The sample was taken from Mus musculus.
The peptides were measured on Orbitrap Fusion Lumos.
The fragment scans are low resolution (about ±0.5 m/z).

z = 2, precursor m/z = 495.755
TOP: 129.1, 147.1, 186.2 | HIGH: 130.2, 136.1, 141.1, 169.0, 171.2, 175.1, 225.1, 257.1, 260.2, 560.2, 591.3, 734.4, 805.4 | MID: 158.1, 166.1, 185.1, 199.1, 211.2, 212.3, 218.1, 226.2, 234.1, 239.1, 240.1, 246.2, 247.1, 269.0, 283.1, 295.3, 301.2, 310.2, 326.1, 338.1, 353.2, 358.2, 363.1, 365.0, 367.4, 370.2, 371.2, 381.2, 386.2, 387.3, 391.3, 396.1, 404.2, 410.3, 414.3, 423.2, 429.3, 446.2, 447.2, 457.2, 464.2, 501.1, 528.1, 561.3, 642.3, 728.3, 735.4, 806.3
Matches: {"KGT[Phospho]KFTTK": "40%", "KGTKFTT[Phospho]K": "20%"}
Too few site-determining ions to place the modification firmly.
Fragment ions (first sequence):
| m/z | ion |
|---|---|
| 147.1 | y_1 |
| 805.4 | y_6 |
| 186.2 | b_2 |
| 642.3 | b_5 |
| 129.1 | y_1-18 |
| 158.1 | a_2 |
| 806.3 | y_6 M+1 |